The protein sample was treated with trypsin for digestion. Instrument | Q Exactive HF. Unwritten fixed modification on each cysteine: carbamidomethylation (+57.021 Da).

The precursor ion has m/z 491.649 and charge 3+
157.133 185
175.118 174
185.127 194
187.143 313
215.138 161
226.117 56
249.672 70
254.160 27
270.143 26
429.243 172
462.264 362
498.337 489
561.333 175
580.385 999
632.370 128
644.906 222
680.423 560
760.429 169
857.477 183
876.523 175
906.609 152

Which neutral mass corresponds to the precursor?
Taking the proton mass 1.00728 off the m/z and then multiplying by 3 gives 1471.925 Da.

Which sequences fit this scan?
{"LAEPRPLVVPILR": 0.99}

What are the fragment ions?
157.133 a2, 175.118 y1, 185.127 b2, 249.672 y4++, 254.160 int PR, 498.337 y4, 580.385 y10++, 644.906 y11++, 680.423 y12++, 760.429 b7-NH3, 876.523 b8, 906.609 y8
Likely also present: TLLSSIPGAAVTSVR/3 at m/z 491.29, with 215.138 b2, 462.264 y4, 561.333 y5, 632.370 y6, 857.477 y9